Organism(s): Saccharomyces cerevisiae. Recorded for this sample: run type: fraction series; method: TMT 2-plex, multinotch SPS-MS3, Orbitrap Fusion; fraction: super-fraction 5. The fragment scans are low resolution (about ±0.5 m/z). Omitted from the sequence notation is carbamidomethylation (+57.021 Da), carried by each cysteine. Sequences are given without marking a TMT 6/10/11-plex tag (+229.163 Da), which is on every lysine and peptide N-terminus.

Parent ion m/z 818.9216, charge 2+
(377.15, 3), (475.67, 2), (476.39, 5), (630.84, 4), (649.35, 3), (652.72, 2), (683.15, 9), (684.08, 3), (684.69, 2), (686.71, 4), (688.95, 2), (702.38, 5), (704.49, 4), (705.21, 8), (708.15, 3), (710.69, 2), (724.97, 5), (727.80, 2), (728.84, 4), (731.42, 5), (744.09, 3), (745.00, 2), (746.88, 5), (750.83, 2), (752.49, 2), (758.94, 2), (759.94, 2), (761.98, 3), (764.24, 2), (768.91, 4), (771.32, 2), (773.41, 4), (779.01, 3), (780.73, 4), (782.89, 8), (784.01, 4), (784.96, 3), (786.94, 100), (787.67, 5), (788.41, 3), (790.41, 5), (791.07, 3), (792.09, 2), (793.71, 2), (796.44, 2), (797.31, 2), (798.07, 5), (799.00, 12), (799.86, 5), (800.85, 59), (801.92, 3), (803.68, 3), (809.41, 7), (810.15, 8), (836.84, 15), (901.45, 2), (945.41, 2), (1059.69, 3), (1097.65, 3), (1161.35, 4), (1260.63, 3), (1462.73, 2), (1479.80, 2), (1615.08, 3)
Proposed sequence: unidentified
Neutral mass: 1635.829 Da